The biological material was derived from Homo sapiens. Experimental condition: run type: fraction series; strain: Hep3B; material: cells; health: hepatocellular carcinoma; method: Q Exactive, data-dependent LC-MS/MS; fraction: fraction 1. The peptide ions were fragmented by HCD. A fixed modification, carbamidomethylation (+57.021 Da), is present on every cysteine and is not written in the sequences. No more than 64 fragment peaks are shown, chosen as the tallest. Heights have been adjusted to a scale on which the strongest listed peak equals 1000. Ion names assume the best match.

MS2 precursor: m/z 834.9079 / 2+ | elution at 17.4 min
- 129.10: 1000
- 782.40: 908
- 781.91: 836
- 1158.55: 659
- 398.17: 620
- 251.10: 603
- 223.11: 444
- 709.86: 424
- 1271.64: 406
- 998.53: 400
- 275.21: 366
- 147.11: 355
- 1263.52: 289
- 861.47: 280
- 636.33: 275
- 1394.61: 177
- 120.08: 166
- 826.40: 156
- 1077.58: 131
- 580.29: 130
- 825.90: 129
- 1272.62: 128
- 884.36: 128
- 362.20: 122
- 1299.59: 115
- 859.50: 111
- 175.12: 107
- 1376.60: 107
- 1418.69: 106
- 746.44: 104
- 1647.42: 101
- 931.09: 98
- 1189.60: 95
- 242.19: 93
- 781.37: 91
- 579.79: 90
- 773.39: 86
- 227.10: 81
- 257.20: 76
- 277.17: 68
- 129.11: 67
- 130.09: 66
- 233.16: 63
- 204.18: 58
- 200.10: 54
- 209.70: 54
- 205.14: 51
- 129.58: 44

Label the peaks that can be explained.
120.08 [imm(F)]; 129.10 [y1-H2O]; 130.09 [y1-NH3]; 147.11 [y1]; 223.11 [a2]; 242.19 [IK internal]; 251.10 [b2]; 257.20 [y2-H2O]; 275.21 [y2]; 398.17 [b3]; 636.33 [y10²⁺]; 709.86 [y11²⁺]; 746.44 [y6]; 825.90 [prec-H2O²⁺]; 826.40 [prec-NH3²⁺]; 861.47 [y7]; 998.53 [y8]; 1158.55 [y9]; 1263.52 [b10-H2O]; 1271.64 [y10]; 1376.60 [b11-H2O]; 1394.61 [b11]

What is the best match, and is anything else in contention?
SYFICHDQETIKK [almost certain, 99%]

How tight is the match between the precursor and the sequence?
Calculated m/z 834.9061 implies an error of +2.1 ppm.

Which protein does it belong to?
Phosphopentomutase (PGM2, Q96G03), residues 480 to 492.

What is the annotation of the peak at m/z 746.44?
m/z 746.44: y6, the last 6 residues (QETIKK), charge 1+.

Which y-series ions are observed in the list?
y1, y2, y6, y7, y8, y9, y10 and y11.